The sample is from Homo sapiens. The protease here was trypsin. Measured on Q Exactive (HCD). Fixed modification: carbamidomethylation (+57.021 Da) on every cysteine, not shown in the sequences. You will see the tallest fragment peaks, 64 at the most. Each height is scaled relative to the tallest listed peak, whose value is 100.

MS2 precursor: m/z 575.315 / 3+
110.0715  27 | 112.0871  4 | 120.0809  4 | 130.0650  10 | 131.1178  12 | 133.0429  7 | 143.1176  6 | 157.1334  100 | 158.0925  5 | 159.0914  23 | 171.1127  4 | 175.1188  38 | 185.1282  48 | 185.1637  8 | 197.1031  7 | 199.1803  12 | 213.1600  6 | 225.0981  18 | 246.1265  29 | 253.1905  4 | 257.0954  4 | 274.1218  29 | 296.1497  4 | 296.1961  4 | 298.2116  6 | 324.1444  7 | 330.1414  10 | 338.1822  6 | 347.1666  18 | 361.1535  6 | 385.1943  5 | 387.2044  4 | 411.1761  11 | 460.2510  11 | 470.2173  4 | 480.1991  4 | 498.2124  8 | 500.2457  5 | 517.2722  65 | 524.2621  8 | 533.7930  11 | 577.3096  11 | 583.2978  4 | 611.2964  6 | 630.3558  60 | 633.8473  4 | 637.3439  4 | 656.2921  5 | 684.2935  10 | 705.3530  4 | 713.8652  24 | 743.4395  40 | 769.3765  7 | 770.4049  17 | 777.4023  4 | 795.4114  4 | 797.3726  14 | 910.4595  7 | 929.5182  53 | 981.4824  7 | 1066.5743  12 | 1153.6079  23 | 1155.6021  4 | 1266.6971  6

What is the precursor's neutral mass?
M = (m/z − 1.00728) × 3 = 1722.923 Da.

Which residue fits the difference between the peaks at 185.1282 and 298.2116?
Spacing 113.0834 -> leucine or isoleucine (L/I), residue mass 113.0841.

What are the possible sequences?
{"ALICISHWILGIGDR": 0.99}

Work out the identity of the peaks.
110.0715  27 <imm(H)> | 112.0871  4 <imm(R-NH3)> | 120.0809  4 <unknown> | 130.0650  10 <unknown> | 131.1178  12 <unknown> | 133.0429  7 <imm(C(cam))> | 143.1176  6 <int. LG-CO> | 157.1334  100 <a2> | 158.0925  5 <y1-NH3> | 159.0914  23 <imm(W)> | 171.1127  4 <int. LG> | 175.1188  38 <y1> | 185.1282  48 <b2> | 185.1637  8 <unknown> | 197.1031  7 <int. SH-CO> | 199.1803  12 <unknown> | 213.1600  6 <unknown> | 225.0981  18 <int. SH> | 246.1265  29 <int. IC-CO> | 253.1905  4 <unknown> | 257.0954  4 <unknown> | 274.1218  29 <int. IC> | 296.1497  4 <int. HW-CO> | 296.1961  4 <unknown> | 298.2116  6 <b3> | 324.1444  7 <int. HW> | 330.1414  10 <y3-NH3> | 338.1822  6 <int. ISH> | 347.1666  18 <y3> | 361.1535  6 <int. CIS> | 385.1943  5 <unknown> | 387.2044  4 <int. LIC> | 411.1761  11 <int. SHW> | 460.2510  11 <y4> | 470.2173  4 <unknown> | 480.1991  4 <unknown> | 498.2124  8 <int. CISH> | 500.2457  5 <y5-NH3> | 517.2722  65 <y5> | 524.2621  8 <int. ISHW> | 533.7930  11 <y9++> | 577.3096  11 <y10++> | 583.2978  4 <unknown> | 611.2964  6 <unknown> | 630.3558  60 <y6> | 633.8473  4 <y11++> | 637.3439  4 <unknown> | 656.2921  5 <unknown> | 684.2935  10 <unknown> | 705.3530  4 <y12-NH3++> | 713.8652  24 <y12++> | 743.4395  40 <y7> | 769.3765  7 <unknown> | 770.4049  17 <y13++> | 777.4023  4 <b7-H2O> | 795.4114  4 <b7> | 797.3726  14 <unknown> | 910.4595  7 <unknown> | 929.5182  53 <y8> | 981.4824  7 <unknown> | 1066.5743  12 <y9> | 1153.6079  23 <y10> | 1155.6021  4 <unknown> | 1266.6971  6 <y11>